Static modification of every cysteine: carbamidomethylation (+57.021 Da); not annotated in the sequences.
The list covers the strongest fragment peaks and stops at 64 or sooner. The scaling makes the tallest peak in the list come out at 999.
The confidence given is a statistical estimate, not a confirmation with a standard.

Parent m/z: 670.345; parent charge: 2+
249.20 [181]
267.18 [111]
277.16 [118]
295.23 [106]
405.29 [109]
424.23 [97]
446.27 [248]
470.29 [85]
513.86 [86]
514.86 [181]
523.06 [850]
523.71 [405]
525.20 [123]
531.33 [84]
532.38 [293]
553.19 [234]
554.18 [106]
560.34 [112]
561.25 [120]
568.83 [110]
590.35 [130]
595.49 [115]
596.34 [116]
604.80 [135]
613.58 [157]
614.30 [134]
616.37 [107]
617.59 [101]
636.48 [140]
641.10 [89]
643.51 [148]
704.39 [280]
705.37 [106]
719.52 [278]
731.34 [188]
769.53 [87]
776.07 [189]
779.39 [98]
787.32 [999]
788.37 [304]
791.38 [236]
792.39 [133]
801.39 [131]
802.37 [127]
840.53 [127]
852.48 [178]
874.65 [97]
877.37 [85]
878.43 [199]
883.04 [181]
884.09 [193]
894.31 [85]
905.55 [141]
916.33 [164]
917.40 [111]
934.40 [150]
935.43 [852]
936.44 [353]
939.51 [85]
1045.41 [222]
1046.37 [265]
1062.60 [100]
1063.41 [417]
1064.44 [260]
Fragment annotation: 560.34 y4; 704.39 y6 +GS; 791.38 y7 +S; 878.43 y8 +S; 935.43 y9 +G; 1063.41 y10 +Q; 277.16 b2 +IY; 405.29 b3 +Q; 249.20 a2; 705.37 y6 13C; 792.39 y7 13C; 936.44 y9 13C; 1064.44 y10 13C
Ranking:
  IYQGSSGSYFVK(+4) - 0.99
Mods: a SILAC label on K12
Molecular formula: C62H86[2H]4N14O19
Share of listed intensity explained: 27%
Backbone bonds with an ion: 6 of 11
Organism: Homo sapiens
Measured neutral mass: 1338.675 Da
Order taken from the database: I1-Y2, G7-S8, Y9-K12

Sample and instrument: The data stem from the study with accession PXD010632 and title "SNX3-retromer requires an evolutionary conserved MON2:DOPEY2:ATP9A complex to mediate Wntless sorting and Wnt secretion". Sample organism: Homo sapiens. The protease used was trypsin. Mass spectrometer LTQ Orbitrap Velos, fragmentation CID. Low-resolution MS/MS; allow 0.5 m/z on fragment masses.